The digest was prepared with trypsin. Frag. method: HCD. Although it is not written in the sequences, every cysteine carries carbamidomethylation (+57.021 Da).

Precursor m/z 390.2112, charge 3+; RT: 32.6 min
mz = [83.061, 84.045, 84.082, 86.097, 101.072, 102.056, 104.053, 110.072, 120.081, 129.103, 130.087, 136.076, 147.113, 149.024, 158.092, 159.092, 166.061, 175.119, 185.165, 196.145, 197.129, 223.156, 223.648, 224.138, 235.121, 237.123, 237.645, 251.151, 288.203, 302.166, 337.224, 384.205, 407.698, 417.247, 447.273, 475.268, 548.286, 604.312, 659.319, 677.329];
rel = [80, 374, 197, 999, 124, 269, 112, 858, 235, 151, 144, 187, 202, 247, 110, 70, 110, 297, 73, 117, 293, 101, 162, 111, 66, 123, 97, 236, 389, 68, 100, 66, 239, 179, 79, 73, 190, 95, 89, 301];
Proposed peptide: QLLHEMELR
Confidence: 0.99
Formula: C50H85N15O15S; Precursor mass error: +4.1 ppm; Order not shown by the fragments: Q1-L3
Fragment matches:
y1	175.119
y2	288.203
y3	417.247
y4	548.286
y5	677.329
y6^2	407.698
y1-NH3	158.092
y5-H2O	659.319
b2-H2O	224.138
b3-H2O	337.224
b4-NH3	475.268
b4-H2O^2	237.645
b5-NH3	604.312
b5-H2O^2	302.166
a1	101.072
parent-H2O^3	384.205
internal LH-CO	223.156
internal LH	251.151
Imm-E-H2O	84.045
Imm-L/I	86.097
Imm-E	102.056
Imm-M	104.053
Imm-H	110.072